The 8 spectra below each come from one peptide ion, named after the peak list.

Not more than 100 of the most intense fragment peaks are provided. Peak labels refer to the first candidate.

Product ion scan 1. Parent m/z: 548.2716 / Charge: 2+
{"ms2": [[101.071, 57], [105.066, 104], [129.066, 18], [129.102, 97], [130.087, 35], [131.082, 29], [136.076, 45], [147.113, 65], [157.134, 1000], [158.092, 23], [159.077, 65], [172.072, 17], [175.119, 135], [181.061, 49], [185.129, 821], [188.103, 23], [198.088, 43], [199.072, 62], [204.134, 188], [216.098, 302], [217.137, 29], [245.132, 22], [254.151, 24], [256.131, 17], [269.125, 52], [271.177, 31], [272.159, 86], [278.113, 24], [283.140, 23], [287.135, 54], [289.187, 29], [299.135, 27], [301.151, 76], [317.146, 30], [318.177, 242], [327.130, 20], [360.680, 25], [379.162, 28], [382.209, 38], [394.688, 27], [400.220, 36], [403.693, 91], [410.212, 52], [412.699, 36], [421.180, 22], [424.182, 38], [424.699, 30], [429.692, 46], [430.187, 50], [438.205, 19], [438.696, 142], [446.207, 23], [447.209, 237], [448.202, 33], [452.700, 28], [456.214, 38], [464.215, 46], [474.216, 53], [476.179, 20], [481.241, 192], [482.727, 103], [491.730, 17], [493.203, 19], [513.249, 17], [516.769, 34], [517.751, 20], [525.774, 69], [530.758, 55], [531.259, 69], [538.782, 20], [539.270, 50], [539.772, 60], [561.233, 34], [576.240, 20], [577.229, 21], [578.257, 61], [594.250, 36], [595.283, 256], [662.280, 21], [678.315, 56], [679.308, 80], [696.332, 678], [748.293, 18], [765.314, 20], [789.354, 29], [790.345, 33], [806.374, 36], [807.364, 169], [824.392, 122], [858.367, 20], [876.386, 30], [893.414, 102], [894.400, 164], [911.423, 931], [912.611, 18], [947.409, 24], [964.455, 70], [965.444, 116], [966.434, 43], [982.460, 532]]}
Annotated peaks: 147.113 y1; 204.134 y2; 318.177 y3; 481.241 y4; 595.283 y5; 696.332 y6; 824.392 y7; 412.699 y7²⁺; 911.423 y8; 456.214 y8²⁺; 982.460 y9; 491.730 y9²⁺; 185.129 b2; 272.159 b3; 400.220 b4; 129.102 y1-H2O; 130.087 y1-NH3; 301.151 y3-NH3; 464.215 y4-NH3; 578.257 y5-NH3; 678.315 y6-H2O; 679.308 y6-NH3; 806.374 y7-H2O; 807.364 y7-NH3; 403.693 y7-H2O²⁺; 893.414 y8-H2O; 894.400 y8-NH3; 447.209 y8-H2O²⁺; 964.455 y9-H2O; 965.444 y9-NH3; 482.727 y9-H2O²⁺; 254.151 b3-H2O; 382.209 b4-H2O; 157.134 a2; 539.270 prec-H2O²⁺; 131.082 AS-CO internal; 159.077 AS internal; 172.072 NG internal; 188.103 SQ-CO internal; 198.088 SQ-H2O internal; 216.098 SQ internal; 269.125 ASQ-H2O internal; 278.113 NY internal; 287.135 ASQ internal; 299.135 SQT-H2O internal; 317.146 SQT internal; 379.162 TNY internal; 493.203 TNYN internal; 101.071 immonium Q; 136.076 immonium Y; 539.772 prec-H2O²⁺ iso1
Peptide: IASQTNYNGK
How sure: fairly confident
Molecular formula: C46H74N14O17
From protein: Flagellin (fliC, O86045)
Position in protein: 125-134
Observed mass: 1094.529 Da
Stretches of unproven order: none

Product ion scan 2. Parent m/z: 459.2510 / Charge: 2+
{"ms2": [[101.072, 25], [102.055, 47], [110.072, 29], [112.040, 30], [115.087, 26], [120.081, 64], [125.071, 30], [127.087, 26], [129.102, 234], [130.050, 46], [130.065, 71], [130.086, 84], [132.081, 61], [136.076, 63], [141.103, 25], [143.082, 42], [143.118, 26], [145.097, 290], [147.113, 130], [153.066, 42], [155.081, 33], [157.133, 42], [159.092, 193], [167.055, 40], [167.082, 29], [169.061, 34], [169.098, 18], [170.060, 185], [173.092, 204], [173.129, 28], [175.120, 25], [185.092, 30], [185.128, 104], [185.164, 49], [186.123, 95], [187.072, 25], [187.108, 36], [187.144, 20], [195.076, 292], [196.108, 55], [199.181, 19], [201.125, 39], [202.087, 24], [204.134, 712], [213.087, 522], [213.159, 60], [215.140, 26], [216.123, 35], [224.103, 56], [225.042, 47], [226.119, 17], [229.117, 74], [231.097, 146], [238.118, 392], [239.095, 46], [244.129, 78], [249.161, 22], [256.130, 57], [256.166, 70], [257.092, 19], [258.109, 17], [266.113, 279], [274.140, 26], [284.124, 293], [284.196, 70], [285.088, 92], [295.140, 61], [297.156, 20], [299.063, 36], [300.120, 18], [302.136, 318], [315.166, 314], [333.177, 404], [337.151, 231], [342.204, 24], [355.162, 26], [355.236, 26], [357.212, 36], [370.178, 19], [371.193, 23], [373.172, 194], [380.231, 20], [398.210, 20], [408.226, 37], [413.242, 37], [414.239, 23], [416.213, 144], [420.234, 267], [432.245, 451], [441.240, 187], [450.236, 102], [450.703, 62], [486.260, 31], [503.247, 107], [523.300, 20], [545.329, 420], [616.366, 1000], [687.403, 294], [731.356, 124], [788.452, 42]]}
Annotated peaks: 147.113 y1; 204.134 y2; 333.177 y3; 432.245 y4; 545.329 y5; 616.366 y6; 687.403 y7; 788.452 y8; 130.050 b1; 231.097 b2; 302.136 b3; 373.172 b4; 486.260 b5; 129.102 y1-H2O; 130.086 y1-NH3; 186.123 y2-H2O; 187.108 y2-NH3; 315.166 y3-H2O; 414.239 y4-H2O; 213.087 b2-H2O; 284.124 b3-H2O; 355.162 b4-H2O; 102.055 a1; 274.140 a3; 115.087 AA-CO internal; 143.082 AA internal; 145.097 TA-CO internal; 155.081 TA-H2O internal; 157.133 AL-CO internal; 169.061 EG-H2O internal; 173.092 TA internal; 185.128 AL internal; 185.164 LV-CO internal; 187.072 EG internal; 201.125 VE-CO internal; 213.159 LV internal; 226.119 TAA-H2O internal; 229.117 VE internal; 244.129 TAA internal; 256.166 AAL internal; 284.196 ALV internal; 342.204 LVE internal; 355.236 AALV internal; 357.212 TAAL internal; 413.242 ALVE internal
Peptide: [Acetyl]-STAALVEGK
How sure: confident
Molecular formula: C39H68N10O15
From protein: ATP synthase subunit beta 1 (atpD1, Q2STE9)
Position in protein: 2-10
Observed mass: 916.487 Da
Stretches of unproven order: none

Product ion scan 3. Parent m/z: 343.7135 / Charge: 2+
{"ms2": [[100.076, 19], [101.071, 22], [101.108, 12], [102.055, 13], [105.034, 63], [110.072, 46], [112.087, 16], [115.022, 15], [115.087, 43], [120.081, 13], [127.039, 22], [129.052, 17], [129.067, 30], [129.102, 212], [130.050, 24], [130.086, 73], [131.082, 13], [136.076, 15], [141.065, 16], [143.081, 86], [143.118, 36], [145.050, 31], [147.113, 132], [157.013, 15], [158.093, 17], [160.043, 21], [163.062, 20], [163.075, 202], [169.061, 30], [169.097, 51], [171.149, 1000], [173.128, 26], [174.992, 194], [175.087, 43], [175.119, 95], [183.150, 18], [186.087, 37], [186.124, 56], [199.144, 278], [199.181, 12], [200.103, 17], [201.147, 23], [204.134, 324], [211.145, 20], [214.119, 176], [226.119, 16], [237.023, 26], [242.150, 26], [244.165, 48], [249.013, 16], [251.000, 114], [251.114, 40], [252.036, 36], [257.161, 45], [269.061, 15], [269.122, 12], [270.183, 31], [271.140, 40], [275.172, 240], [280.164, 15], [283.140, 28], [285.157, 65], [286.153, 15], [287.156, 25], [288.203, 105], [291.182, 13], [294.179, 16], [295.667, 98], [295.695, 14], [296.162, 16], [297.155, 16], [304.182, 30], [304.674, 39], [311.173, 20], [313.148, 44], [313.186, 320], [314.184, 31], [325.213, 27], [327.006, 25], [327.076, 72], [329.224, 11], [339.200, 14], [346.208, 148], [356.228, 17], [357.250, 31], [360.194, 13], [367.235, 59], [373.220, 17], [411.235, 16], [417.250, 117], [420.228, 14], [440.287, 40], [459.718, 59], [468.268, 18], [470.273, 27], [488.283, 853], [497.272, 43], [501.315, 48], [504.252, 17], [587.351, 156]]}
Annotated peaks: 147.113 y1; 204.134 y2; 275.172 y3; 346.208 y4; 417.250 y5; 488.283 y6; 587.351 y7; 294.179 y7²⁺; 199.144 b2; 270.183 b3; 129.102 y1-H2O; 130.086 y1-NH3; 186.124 y2-H2O; 257.161 y3-H2O; 171.149 a2; 101.071 AG-CO internal; 115.087 AA-CO internal; 129.067 AG internal; 143.081 AA internal; 200.103 AAG internal; 214.119 AAA internal; 242.150 VAA internal; 271.140 AAAG internal; 285.157 AAAA internal; 313.186 VAAA internal; 101.108 immonium K
Peptide: VVAAAAGK
How sure: confident
Molecular formula: C30H55N9O9
From protein: Succinate--CoA ligase [ADP-forming] subunit beta (sucC, Q2T0U7)
Position in protein: 381-388
Observed mass: 685.412 Da
Stretches of unproven order: none

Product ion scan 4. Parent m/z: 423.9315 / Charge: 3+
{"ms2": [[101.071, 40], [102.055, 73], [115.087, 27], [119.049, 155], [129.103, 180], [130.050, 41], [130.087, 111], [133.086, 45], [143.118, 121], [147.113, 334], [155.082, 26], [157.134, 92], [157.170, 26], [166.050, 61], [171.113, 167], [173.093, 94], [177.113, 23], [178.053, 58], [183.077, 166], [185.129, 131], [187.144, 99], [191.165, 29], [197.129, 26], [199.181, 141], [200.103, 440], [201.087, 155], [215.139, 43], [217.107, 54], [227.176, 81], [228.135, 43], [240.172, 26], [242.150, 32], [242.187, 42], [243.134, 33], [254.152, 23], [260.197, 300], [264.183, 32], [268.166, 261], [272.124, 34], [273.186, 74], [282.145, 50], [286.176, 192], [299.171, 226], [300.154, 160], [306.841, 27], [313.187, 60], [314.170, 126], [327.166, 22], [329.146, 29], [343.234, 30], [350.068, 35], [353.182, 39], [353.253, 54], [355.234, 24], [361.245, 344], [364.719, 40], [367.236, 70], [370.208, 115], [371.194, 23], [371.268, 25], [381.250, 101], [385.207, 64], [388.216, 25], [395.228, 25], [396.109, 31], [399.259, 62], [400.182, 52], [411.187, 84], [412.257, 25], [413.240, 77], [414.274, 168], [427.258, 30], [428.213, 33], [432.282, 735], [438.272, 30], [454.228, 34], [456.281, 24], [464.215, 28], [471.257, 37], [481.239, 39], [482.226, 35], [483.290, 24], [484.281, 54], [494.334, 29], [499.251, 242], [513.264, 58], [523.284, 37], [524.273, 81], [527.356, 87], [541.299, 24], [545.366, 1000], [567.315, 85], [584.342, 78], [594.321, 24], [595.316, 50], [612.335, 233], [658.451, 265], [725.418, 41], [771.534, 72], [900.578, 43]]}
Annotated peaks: 147.113 y1; 260.197 y2; 361.245 y3; 432.282 y4; 545.366 y5; 273.186 y5²⁺; 658.451 y6; 771.534 y7; 900.578 y8; 200.103 b2; 299.171 b3; 370.208 b4; 499.251 b5; 612.335 b6; 725.418 b7; 129.103 y1-H2O; 130.087 y1-NH3; 242.187 y2-H2O; 343.234 y3-H2O; 414.274 y4-H2O; 527.356 y5-H2O; 264.183 y5-H2O²⁺; 183.077 b2-NH3; 282.145 b3-NH3; 353.182 b4-NH3; 481.239 b5-H2O; 482.226 b5-NH3; 594.321 b6-H2O; 471.257 a5; 584.342 a6; 143.118 VA-CO internal; 155.082 AT-H2O internal; 157.134 LA-CO internal; 171.113 VA internal; 173.093 AT internal; 185.129 LA internal; 187.144 TL-CO internal; 197.129 TL-H2O internal; 199.181 LL-CO internal; 201.087 AE internal; 215.139 TL internal; 227.176 LL internal; 228.135 QV internal; 243.134 EL internal; 268.166 LAT-H2O internal; 286.176 LAT internal; 300.154 VAE internal; 314.170 AEL internal; 399.259 LLAT internal; 413.240 VAEL internal; 427.258 AELL internal; 428.213 QVAE internal; 101.071 immonium Q; 102.055 immonium E
Peptide: AQVAELLLATLK
How sure: confident
Molecular formula: C58H104N14O17
From protein: ATP synthase subunit delta (atpH, Q2STE6)
Position in protein: 55-66
Observed mass: 1268.773 Da
Stretches of unproven order: A1-Q2

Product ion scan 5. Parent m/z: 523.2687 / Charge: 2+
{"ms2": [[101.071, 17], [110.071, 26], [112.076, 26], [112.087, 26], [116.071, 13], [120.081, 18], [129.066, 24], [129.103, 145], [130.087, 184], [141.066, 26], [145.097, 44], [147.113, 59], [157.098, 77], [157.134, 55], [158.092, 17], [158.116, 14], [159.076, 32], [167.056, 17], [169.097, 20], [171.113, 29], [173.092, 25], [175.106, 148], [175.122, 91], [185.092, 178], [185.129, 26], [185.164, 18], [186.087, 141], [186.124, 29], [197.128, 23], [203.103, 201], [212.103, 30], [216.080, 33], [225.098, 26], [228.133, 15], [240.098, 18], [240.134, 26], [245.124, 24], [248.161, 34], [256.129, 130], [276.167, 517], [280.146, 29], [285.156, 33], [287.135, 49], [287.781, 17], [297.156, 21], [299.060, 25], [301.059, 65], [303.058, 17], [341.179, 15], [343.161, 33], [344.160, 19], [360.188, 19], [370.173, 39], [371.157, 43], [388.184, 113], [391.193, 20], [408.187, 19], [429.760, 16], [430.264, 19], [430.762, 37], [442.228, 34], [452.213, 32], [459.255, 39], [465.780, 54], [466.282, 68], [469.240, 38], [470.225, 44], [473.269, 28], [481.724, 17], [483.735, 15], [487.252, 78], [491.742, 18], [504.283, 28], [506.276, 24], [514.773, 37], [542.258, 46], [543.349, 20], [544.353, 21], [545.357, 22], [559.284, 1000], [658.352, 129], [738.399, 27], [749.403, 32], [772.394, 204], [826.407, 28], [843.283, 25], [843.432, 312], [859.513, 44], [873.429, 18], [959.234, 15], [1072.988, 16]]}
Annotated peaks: 175.122 y1; 276.167 y2; 391.193 y3; 559.284 y5; 280.146 y5²⁺; 658.352 y6; 772.394 y7; 843.432 y8; 203.103 b2; 388.184 b4; 487.252 b5; 158.092 y1-NH3; 542.258 y5-NH3; 826.407 y8-NH3; 185.092 b2-H2O; 256.129 b3-H2O; 370.173 b4-H2O; 371.157 b4-NH3; 469.240 b5-H2O; 470.225 b5-NH3; 175.106 a2; 360.188 a4; 459.255 a5; 145.097 TA-CO internal; 169.097 PA internal; 173.092 TA internal; 186.087 AN internal; 197.128 VP internal; 285.156 ANV internal; 287.135 TAN internal; 112.087 immonium R-NH3
Peptide: TTANVPADTR
How sure: confident
Molecular formula: C42H72N14O17
From protein: Probable periplasmic serine endoprotease DegP-like (C7S16_1531, A0AAW9D0R3)
Position in protein: 68-77
Observed mass: 1044.523 Da
Stretches of unproven order: P6-A7

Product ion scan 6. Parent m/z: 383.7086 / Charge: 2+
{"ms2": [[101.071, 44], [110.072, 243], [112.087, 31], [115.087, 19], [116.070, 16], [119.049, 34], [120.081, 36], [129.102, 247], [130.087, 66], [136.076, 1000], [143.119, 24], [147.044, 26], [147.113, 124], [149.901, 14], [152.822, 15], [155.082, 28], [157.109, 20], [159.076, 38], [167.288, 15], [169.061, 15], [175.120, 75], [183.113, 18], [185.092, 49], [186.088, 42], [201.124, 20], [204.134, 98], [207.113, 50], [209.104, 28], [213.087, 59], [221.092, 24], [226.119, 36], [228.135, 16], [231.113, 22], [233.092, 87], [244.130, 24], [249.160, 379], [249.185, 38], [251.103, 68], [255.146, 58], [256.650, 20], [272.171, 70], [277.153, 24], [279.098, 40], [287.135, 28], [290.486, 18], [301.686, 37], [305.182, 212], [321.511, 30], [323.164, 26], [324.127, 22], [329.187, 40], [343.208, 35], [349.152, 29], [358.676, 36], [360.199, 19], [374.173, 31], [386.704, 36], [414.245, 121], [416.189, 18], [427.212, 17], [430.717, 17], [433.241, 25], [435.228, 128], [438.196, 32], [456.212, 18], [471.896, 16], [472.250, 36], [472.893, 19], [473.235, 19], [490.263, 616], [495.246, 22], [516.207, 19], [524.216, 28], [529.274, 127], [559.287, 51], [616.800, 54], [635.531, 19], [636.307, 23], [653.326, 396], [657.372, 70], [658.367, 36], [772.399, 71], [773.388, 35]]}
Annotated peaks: 147.113 y1; 204.134 y2; 305.182 y3; 433.241 y4; 490.263 y5; 653.326 y6; 277.153 b2; 129.102 y1-H2O; 130.087 y1-NH3; 472.250 y5-H2O; 473.235 y5-NH3; 249.160 a2; 159.076 TG internal; 186.088 GQ internal; 221.092 YG internal; 287.135 GQT internal; 349.152 YGQ internal; 101.071 immonium Q; 136.076 immonium Y
Peptide: LYGQTGK
How sure: confident
Molecular formula: C34H55N9O11
From protein: Citrate synthase (gltA, A0AAW9CW84)
Position in protein: 38-44
Observed mass: 765.403 Da
Stretches of unproven order: none

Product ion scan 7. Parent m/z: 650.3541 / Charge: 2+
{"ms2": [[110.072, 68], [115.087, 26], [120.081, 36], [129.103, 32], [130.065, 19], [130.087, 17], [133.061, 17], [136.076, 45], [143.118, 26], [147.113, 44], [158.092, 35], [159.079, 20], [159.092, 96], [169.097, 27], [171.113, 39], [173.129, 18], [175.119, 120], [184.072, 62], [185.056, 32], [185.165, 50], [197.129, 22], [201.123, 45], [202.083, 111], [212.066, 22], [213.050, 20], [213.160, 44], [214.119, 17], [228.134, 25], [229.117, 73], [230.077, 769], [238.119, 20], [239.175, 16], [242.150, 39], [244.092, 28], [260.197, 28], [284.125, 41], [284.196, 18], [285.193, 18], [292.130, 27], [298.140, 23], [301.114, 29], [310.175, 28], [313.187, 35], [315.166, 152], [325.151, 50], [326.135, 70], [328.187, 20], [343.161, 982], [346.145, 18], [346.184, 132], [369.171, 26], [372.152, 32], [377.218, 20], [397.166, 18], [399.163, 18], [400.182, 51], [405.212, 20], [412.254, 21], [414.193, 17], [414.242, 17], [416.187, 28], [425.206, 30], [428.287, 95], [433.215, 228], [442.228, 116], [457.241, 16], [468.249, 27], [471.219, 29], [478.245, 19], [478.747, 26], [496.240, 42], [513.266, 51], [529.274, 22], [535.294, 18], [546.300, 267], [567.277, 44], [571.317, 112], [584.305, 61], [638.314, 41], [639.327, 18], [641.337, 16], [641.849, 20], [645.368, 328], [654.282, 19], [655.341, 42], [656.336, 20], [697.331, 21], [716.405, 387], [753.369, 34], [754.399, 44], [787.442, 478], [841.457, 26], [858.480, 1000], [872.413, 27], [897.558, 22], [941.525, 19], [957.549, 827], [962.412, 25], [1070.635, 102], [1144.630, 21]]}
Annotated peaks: 175.119 y1; 346.184 y3; 433.215 y4; 546.300 y5; 645.368 y6; 716.405 y7; 787.442 y8; 858.480 y9; 957.549 y10; 1070.635 y11; 230.077 b2; 343.161 b3; 442.228 b4; 513.266 b5; 584.305 b6; 655.341 b7; 158.092 y1-NH3; 416.187 y4-NH3; 529.274 y5-NH3; 841.457 y9-NH3; 212.066 b2-H2O; 213.050 b2-NH3; 325.151 b3-H2O; 326.135 b3-NH3; 425.206 b4-NH3; 496.240 b5-NH3; 567.277 b6-NH3; 638.314 b7-NH3; 202.083 a2; 315.166 a3; 143.118 VA-CO internal; 171.113 VA internal; 173.129 LS-CO internal; 185.165 IV-CO internal; 201.123 LS internal; 213.160 IV internal; 214.119 AAA internal; 229.117 DI internal; 242.150 VAA internal; 284.196 IVA internal; 313.187 VAAA internal; 328.187 DIV internal
Peptide: NDIVAAAVLSGNR
How sure: confident
Molecular formula: C54H94N18O19
From protein: Aconitate hydratase (acnA, A0AAW9CT59)
Position in protein: 526-538
Observed mass: 1298.694 Da
Stretches of unproven order: N1-D2, G11-N12

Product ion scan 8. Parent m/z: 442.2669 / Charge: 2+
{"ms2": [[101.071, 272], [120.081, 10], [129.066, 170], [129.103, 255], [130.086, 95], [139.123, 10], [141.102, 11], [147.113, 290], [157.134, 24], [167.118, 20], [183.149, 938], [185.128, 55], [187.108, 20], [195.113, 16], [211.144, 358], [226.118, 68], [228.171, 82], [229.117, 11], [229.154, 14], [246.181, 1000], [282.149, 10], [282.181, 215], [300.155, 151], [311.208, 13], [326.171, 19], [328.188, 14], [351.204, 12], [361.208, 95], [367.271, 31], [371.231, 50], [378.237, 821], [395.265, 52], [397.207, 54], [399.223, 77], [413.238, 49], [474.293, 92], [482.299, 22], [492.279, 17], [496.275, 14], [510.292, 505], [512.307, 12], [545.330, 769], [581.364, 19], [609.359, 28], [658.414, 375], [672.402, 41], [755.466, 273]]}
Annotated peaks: 147.113 y1; 246.181 y2; 361.208 y3; 474.293 y4; 545.330 y5; 658.414 y6; 755.466 y7; 378.237 y7²⁺; 129.066 b2; 226.118 b3; 129.103 y1-H2O; 130.086 y1-NH3; 228.171 y2-H2O; 229.154 y2-NH3; 101.071 a2; 157.134 IA-CO internal; 183.149 PI-CO internal; 185.128 IA internal; 211.144 PI internal; 229.117 LD internal; 282.181 API internal; 300.155 ALD internal; 328.188 LDV internal; 395.265 PIAL internal; 399.223 ALDV internal; 413.238 IALD internal; 510.292 PIALD internal; 609.359 PIALDV internal
Peptide: GAPIALDVK
How sure: confident
Molecular formula: C40H70N10O12
From protein: Co-chaperonin GroES (groES, A0AAW9CYN9)
Position in protein: 52-60
Observed mass: 882.519 Da
Stretches of unproven order: G1-A2

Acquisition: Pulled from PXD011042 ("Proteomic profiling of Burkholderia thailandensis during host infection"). Species in the dataset: Homo sapiens and Burkholderia thailandensis. Peptides were generated by digestion with trypsin. Acquisition was done on Q Exactive.